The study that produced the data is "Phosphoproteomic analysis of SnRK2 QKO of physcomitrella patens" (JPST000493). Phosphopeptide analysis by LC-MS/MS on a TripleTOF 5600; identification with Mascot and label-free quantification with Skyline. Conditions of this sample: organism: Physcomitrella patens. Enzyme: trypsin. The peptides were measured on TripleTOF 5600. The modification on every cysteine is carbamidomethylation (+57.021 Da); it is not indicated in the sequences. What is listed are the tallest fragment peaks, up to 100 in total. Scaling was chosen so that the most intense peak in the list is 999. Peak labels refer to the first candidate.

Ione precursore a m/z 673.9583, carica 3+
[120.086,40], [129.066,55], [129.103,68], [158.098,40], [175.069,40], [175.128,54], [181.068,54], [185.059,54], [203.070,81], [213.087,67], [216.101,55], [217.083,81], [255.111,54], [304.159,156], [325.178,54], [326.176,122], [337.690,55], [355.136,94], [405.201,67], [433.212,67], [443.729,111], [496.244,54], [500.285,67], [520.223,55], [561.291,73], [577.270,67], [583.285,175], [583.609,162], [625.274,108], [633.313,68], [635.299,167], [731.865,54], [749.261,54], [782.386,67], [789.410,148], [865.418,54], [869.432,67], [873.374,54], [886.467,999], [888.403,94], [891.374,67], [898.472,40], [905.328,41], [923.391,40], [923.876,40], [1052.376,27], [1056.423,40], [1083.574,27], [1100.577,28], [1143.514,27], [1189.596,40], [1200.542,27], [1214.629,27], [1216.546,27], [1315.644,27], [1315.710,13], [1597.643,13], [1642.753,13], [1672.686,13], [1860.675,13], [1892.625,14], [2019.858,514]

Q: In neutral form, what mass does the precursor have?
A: First m/z − 1.00728, then × 3: 2018.853 Da.

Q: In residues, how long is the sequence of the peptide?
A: 17 amino acid residues.

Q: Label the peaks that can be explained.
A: 175.069: b2, 304.159: y2, 337.690: y5++, 433.212: y3, 443.729: y7++, 500.285: y8++, 561.291: y4, 731.865: y12++, 782.386: y13++, 789.410: y6, 869.432: y7-NH3, 886.467: y7, 923.391: b16++, 1083.574: y9-NH3, 1100.577: y9, 1214.629: y10, 1315.710: y11, 2019.858: precursor

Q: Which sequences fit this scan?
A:
- SSS[+79.9663]DTM[+15.9949]TNTLPDLKEER | 0.85
- S[+79.9663]SSDTM[+15.9949]TNTLPDLKEER | 0.10

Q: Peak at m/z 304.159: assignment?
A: What appears at m/z 304.159 is y2, namely the last 2 residues (ER), charge 1+.

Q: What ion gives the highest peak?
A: The signal at m/z 886.467 is annotated y7: the last 7 residues (PDLKEER), charge 1+.

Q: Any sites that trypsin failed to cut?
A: 1, namely after K14.

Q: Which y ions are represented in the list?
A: y2, y3, y4, y5, y6, y7, y8, y9, y10, y11, y12 and y13.